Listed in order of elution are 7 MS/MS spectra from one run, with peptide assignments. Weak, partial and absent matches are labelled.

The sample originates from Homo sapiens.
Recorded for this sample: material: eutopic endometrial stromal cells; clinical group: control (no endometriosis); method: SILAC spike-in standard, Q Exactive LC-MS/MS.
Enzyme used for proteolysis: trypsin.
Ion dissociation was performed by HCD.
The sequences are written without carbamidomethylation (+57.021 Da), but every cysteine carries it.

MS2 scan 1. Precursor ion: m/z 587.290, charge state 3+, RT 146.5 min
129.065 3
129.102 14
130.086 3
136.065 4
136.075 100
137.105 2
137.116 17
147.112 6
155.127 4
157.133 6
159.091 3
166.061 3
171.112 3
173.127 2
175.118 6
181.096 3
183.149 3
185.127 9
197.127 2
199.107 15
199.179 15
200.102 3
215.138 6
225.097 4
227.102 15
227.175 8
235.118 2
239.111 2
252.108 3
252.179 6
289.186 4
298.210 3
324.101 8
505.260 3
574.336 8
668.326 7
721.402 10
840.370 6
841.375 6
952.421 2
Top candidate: KFNALFAQGN(deam)YSEAAK, high
Peak assignments:
147.112 → y1
289.186 → y3
505.260 → y5
668.326 → y6
840.370 → y8
574.336 → b5
721.402 → b6
129.102 → y1-H2O
130.086 → y1-NH3
157.133 → AL-CO internal
185.127 → AL internal
200.102 → AQ internal
136.075 → immonium Y
841.375 → y8 M+1

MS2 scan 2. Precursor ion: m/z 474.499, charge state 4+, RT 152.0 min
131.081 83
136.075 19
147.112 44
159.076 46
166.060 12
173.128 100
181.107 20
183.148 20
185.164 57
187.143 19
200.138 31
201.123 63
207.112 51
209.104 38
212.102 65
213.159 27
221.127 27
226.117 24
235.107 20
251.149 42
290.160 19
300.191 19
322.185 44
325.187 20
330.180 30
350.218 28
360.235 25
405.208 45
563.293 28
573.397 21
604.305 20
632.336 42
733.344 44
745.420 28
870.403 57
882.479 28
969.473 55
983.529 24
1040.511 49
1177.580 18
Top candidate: GTFSLVIHAVHEEDRGK, very high
Peak assignments:
147.112 → y1
360.235 → y3
604.305 → y5
733.344 → y6
870.403 → y7
969.473 → y8
1040.511 → y9
1177.580 → y10
159.076 → b2
131.081 → a2
300.191 → SLV internal
322.185 → IHA internal
350.218 → VIH internal

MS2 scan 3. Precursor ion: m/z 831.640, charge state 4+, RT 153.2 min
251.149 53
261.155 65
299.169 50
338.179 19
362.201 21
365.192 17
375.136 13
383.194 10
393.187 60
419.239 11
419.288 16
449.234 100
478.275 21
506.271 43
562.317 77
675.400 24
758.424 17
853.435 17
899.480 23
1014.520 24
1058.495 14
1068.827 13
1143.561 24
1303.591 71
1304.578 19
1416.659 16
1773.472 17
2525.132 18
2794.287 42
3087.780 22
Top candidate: APSHIYGGHSSHVTN(deam)VDFLCEDSHLISTGGK, moderate; or APSHIYGGHSSHVTNVDFLCEDSHLISTGGK as its M+1 isotope, very low
Deamidation and a 13C precursor both add about 1 Da.
Peak assignments, taking the likeliest candidate:
261.155 → y3
362.201 → y4
449.234 → y5
562.317 → y6
675.400 → y7
1014.520 → y10
1143.561 → y11
1303.591 → y12
393.187 → b4
506.271 → b5
365.192 → a4
478.275 → a5
251.149 → HI internal
338.179 → SHI internal

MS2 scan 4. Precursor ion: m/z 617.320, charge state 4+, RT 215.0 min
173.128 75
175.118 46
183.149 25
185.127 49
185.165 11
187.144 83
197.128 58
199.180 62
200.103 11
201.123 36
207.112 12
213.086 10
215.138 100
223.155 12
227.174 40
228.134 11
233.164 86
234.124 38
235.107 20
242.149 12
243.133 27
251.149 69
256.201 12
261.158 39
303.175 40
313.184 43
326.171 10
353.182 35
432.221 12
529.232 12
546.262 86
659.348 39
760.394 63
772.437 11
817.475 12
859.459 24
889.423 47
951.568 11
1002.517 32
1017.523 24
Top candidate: IHSINLHNFSNSVLETLNEQR as its M+1 isotope, high
Peak assignments:
175.118 → y1
303.175 → y2
432.221 → y3
546.262 → y4
659.348 → y5
760.394 → y6
889.423 → y7
1002.517 → y8
251.149 → b2
1017.523 → b18++
529.232 → y4-NH3
223.155 → a2

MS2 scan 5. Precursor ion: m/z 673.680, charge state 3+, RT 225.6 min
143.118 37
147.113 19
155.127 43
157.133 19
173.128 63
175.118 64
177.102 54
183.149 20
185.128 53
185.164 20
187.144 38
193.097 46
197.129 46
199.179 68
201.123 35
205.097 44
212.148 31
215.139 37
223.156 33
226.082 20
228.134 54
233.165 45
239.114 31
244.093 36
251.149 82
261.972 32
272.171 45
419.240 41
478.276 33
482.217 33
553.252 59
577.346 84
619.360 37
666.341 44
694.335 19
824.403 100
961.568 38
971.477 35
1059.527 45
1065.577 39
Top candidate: HLLNVINENFGTLAFCR as its M+1 isotope, high
Peak assignments:
175.118 → y1
482.217 → y3
553.252 → y4
666.341 → y5
824.403 → y7
971.477 → y8
251.149 → b2
478.276 → b4
577.346 → b5
223.156 → a2

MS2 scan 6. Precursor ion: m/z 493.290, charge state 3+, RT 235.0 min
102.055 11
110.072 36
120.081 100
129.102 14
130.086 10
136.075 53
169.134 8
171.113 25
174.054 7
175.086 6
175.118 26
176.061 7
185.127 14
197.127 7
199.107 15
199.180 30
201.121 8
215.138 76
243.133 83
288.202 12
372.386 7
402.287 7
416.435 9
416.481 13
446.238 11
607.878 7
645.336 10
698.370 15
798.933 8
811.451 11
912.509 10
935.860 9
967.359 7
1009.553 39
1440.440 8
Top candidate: LQ(deam)IIPTLCHLLR, very high
Peak assignments:
175.118 → y1
288.202 → y2
698.370 → y5
811.451 → y6
912.509 → y7
1009.553 → y8
243.133 → b2
215.138 → a2
171.113 → PT-CO internal
199.107 → PT internal
110.072 → immonium H

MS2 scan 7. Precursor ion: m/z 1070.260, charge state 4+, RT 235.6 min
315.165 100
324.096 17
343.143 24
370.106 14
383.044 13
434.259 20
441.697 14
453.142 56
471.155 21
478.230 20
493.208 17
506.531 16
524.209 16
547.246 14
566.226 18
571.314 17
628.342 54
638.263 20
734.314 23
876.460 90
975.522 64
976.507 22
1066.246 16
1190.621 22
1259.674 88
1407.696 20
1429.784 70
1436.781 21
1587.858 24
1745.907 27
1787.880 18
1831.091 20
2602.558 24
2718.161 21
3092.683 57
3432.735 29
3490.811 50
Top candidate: SNLYCLKPTICSDQDN(deam)YCVTVSASAGIGNLVTFGHSLSK, low; or SNLYCLKPTICSDQ(deam)DNYCVTVSASAGIGNLVTFGHSLSK, very low; or SNLYCLKPTICSDQDNYCVTVSASAGIGNLVTFGHSLSK as its M+1 isotope, very low
Peak assignments, taking the likeliest candidate:
434.259 → y4
571.314 → y5
628.342 → y6
876.460 → y8
975.522 → y9
1259.674 → y12
1429.784 → y14
1587.858 → y16
1745.907 → y18
315.165 → b3
478.230 → b4
638.263 → b5
976.507 → b8
1190.621 → b10
734.314 → b6-NH3